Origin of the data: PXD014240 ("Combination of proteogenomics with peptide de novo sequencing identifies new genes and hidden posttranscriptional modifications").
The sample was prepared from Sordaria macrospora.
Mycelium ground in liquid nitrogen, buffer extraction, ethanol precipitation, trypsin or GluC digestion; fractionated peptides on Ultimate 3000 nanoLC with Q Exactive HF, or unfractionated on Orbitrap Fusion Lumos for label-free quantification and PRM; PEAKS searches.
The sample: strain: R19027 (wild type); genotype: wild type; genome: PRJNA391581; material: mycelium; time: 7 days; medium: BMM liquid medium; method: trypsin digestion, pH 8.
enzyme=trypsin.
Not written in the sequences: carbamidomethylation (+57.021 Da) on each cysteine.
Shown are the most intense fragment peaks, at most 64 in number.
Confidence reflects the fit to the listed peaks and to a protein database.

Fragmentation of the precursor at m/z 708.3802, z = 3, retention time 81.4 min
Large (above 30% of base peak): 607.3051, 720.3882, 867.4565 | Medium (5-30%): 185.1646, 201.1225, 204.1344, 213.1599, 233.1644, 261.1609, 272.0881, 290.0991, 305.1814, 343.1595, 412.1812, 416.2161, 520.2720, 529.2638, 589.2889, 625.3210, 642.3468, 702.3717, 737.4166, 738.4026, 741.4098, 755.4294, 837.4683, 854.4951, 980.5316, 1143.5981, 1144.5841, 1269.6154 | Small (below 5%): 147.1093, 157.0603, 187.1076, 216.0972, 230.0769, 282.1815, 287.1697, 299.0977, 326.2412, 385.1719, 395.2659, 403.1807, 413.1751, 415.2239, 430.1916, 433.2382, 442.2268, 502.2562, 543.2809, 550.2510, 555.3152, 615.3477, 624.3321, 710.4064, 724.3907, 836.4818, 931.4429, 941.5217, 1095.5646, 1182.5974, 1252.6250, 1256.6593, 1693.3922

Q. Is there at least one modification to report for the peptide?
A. No reportable modification.

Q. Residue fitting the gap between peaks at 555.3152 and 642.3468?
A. The residue mass of serine (S) is 87.0320, which matches the gap of 87.0316.

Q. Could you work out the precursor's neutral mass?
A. First m/z − 1.00728, then × 3: 2122.119 Da.

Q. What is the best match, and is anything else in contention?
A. LVINDSLVSSDLFISSQTGK (prob. 0.99)

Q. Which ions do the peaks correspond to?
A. a2 185.16, y2-NH3 187.11, internal SL 201.12, y2 204.13, b2 213.16, internal SQ 216.10, internal ND 230.08, internal LF-CO 233.16, internal LF 261.16, internal SSD-H2O 272.09, y3-H2O 287.17, internal SSD 290.10, y3 305.18, b3 326.24, internal IND 343.16, internal SSDL 403.18, y4-H2O 415.22, y4-NH3 416.22, internal INDS 430.19, y4 433.24, internal VIND 442.23, y5-H2O 502.26, y5 520.27, b5 555.32, y6-H2O 589.29, y6 607.31, b6-H2O 624.33, b6-NH3 625.32, b6 642.35, precursor-H2O^3 702.37, y7 720.39, b7-H2O 737.42, b7-NH3 738.40, b7 755.43, b8-H2O 836.48, b8-NH3 837.47, b8 854.50, y8 867.46, b9 941.52, y9 980.53, y10 1095.56, b11 1143.60, y11 1182.60, b12 1256.66, y12 1269.62